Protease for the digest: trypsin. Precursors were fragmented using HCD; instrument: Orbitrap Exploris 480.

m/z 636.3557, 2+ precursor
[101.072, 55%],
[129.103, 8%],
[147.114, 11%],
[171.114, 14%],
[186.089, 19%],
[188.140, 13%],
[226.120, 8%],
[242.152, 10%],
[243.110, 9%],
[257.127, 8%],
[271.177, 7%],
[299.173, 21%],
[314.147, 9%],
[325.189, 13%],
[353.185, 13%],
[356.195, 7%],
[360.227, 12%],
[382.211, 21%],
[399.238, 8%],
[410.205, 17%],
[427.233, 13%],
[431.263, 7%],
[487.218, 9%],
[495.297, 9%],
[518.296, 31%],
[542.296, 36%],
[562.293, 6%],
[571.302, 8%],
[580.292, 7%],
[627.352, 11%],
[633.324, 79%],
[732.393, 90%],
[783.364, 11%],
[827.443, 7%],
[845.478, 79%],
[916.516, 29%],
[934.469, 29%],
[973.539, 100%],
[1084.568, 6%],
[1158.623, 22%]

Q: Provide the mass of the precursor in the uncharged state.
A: Evaluating 2 × (m/z − 1.00728) gives 1270.697 Da.

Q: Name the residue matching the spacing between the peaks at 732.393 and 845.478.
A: The step is 113.085; leucine or isoleucine (L/I) has residue mass 113.084 and matches it.

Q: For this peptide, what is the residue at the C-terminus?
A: Lysine [K].

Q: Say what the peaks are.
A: 147.114 is y1 +K, 360.227 is y3 +NV, 431.263 is y4 +A, 518.296 is y5 +S, 633.324 is y6 +D, 732.393 is y7 +V, 845.478 is y8 +L, 916.516 is y9 +A, 973.539 is y10 +G, 1158.623 is y12 +GQ, 171.114 is b2 +LG, 299.173 is b3 +Q, 356.195 is b4 +G, 427.233 is b5 +A, 129.103 is y1-H2O, 1084.568 is y11-NH3, 542.296 is y11-H2O^2, 571.302 is y12-NH3^2, 410.205 is b5-NH3, 271.177 is a3, 399.238 is a5, 627.352 is p-H2O^2, 186.089 is internal-GQ, 242.152 is internal-GAL, 243.110 is internal-GQG, 257.127 is internal-QGA, 314.147 is internal-GQGA, 101.072 is immonium Q

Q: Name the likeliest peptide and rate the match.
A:
1. LGQGALVDSANVK - 0.99

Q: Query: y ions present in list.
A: y1, y3, y4, y5, y6, y7, y8, y9, y10 and y12.

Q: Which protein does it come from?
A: Large ribosomal subunit protein bL35 (rpmI, A0A4P6HNF3, Solidesulfovibrio carbinolicus), residues 44 to 56.